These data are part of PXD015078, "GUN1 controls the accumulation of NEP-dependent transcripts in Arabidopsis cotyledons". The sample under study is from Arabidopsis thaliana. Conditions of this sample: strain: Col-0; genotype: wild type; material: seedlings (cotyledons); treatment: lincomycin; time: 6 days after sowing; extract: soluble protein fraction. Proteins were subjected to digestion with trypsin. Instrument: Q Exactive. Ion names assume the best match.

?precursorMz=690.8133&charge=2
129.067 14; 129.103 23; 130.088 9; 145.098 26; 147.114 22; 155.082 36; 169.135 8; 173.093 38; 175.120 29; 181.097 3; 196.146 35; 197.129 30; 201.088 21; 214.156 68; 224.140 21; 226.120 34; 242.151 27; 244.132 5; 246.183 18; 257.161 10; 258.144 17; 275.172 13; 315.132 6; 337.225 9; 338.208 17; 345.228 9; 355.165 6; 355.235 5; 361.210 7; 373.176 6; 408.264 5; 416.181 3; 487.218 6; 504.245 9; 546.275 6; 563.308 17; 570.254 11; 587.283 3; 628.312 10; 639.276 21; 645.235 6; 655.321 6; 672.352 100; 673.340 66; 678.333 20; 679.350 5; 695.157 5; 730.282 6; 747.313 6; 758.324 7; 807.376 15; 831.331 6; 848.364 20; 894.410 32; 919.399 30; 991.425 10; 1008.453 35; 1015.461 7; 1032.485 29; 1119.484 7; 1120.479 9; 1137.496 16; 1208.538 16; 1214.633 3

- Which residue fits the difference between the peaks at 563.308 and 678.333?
  It works out to 115.025, which fits aspartate (D) (residue mass 115.027).

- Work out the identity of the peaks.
  129.103 → y1-H2O
130.088 → y1-NH3
145.098 → a2
147.114 → y1
155.082 → b2-H2O
173.093 → b2
226.120 → b3-H2O
244.132 → b3
246.183 → y2
315.132 → internal-AEN
355.165 → b4-H2O
361.210 → y3
373.176 → b4
416.181 → internal-TAEN
487.218 → b5
546.275 → y5-NH3
563.308 → y5
678.333 → y6
807.376 → y7
894.410 → y8
991.425 → y9-NH3
1008.453 → y9
1119.484 → y10-H2O
1120.479 → y10-NH3
1137.496 → y10
1208.538 → y11

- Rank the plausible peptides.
    ATAENSEDTTDVK (high, 99%)

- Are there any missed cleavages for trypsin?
  None present.